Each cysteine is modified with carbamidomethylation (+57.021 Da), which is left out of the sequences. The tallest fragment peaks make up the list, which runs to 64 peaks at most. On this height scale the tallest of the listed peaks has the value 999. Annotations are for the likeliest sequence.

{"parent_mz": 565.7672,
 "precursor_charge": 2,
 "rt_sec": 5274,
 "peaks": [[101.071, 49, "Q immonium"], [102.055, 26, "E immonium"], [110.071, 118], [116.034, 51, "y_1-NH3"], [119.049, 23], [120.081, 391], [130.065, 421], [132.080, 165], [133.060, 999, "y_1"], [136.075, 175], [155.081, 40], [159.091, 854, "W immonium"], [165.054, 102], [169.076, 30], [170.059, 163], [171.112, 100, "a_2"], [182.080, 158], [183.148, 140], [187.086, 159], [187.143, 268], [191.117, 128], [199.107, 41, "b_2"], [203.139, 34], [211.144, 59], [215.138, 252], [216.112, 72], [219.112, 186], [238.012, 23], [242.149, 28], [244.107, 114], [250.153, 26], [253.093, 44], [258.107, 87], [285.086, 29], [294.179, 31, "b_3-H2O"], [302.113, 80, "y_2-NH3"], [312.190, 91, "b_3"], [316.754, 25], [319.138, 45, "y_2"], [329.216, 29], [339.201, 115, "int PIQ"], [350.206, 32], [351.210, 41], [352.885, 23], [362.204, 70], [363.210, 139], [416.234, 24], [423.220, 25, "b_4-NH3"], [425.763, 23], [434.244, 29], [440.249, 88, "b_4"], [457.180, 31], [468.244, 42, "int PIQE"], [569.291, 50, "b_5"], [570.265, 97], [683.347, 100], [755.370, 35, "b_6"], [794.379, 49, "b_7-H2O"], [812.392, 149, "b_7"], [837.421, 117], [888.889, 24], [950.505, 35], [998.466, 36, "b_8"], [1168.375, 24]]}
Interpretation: TPIQEWGWN [99%]
Formula: C53H71N13O15
Theoretical neutral mass: 1129.5193 Da
Matched intensity: 41%
Cleavages seen: 7 of 8
Species: Brugia malayi
Termini: one end was not made by the enzyme
Order not shown by the fragments: T1-P2

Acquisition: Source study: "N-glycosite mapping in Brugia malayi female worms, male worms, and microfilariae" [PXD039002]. Sample organism: Brugia malayi. Recorded for this sample: material: whole worms; time: adult female; treatment: PNGase F deglycosylation in 18O water; extract: total tryptic peptides (no enrichment). Peptides were generated by digestion with trypsin. The mass spectrometer used was Q Exactive, with HCD as the fragmentation method.